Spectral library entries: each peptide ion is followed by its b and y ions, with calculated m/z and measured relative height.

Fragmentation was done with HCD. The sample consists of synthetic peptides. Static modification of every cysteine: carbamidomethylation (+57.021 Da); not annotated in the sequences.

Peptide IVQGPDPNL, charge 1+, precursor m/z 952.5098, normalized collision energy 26
213.160 40 b(2)
341.218 150 b(3)
343.198 529 y(3)
555.277 400 y(5)
610.320 360 b(6)
612.299 999 y(6)
740.357 669 y(7)
821.415 160 b(8)
839.426 70 y(8)

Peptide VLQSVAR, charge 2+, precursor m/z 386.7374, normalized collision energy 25
175.119 50 y(1)
213.160 190 b(2)
246.156 50 y(2)
280.661 50 y(5)²⁺
337.203 60 y(6)²⁺
341.218 30 b(3)
345.224 50 y(3)
432.257 380 y(4)
560.315 999 y(5)
673.399 180 y(6)

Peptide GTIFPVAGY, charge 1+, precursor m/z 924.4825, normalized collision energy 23
272.160 30 b(3)
310.140 20 y(3)
419.229 80 b(4)
506.261 999 y(5)
516.282 40 b(5)
615.350 170 b(6)
653.329 220 y(6)
686.387 340 b(7)
743.409 100 b(8)
766.413 20 y(7)

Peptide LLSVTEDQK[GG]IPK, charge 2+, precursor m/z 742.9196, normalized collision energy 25
147.113 110 y(1)
227.175 290 b(2)
244.166 969 y(2)
314.207 220 b(3)
357.250 130 y(3)
413.276 50 b(4)
514.324 50 b(5)
536.785 170 y(8)²⁺
586.320 140 y(9)²⁺
629.836 609 y(10)²⁺
686.378 150 y(11)²⁺
727.446 120 y(5)
842.473 220 y(6)
971.516 240 y(7)
1072.563 999 y(8)
1128.589 170 b(9)
1171.632 250 y(9)
1241.674 460 b(10)
1258.664 599 y(10)

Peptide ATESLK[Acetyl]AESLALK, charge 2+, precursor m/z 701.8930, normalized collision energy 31
147.113 120 y(1)
173.092 200 b(2)
260.197 140 y(2)
302.135 50 b(3)
331.234 170 y(3)
389.167 110 b(4)
444.318 80 y(4)
451.271 140 y(8)²⁺
502.251 40 b(5)
507.813 100 y(9)²⁺
531.350 250 y(5)
551.329 30 y(10)²⁺
615.851 10 y(11)²⁺
660.393 350 y(6)
672.356 30 b(6)
731.430 999 y(7)
743.393 20 b(7)
872.436 20 b(8)
901.535 939 y(8)
1014.619 290 y(9)
1101.651 519 y(10)
1230.694 200 y(11)

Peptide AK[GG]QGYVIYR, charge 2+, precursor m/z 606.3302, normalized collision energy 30
175.119 80 y(1)
314.182 140 b(2)
338.182 110 y(2)
442.241 130 b(3)
451.266 100 y(3)
550.335 100 y(4)
570.812 130 y(8)²⁺
662.326 20 b(5)
713.398 70 y(5)
761.394 10 b(6)
770.420 569 y(6)
874.478 20 b(7)
898.478 999 y(7)

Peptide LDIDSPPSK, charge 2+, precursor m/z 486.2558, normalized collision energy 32
147.113 360 y(1)
229.118 629 b(2)
234.145 50 y(2)
258.145 40 y(5)²⁺
331.198 160 y(3)
372.200 30 y(7)²⁺
428.250 999 y(4)
429.714 40 y(8)²⁺
457.229 20 b(4)
515.282 809 y(5)
630.309 629 y(6)
743.393 609 y(7)
858.420 539 y(8)

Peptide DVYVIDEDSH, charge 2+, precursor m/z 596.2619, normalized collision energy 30
156.077 270 y(1)
215.103 430 b(2)
243.109 250 y(2)
358.136 130 y(3)
378.166 579 b(3)
477.234 100 b(4)
487.178 150 y(4)
489.214 30 y(8)²⁺
590.318 30 b(5)
602.205 500 y(5)
715.289 999 y(6)
814.358 420 y(7)
977.421 290 y(8)

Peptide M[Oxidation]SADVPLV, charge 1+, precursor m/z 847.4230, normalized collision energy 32
231.170 60 y(2)
235.075 330 b(2)
306.112 160 b(3)
328.223 519 y(3)
421.139 999 b(4)
427.292 60 y(4)
520.207 200 b(5)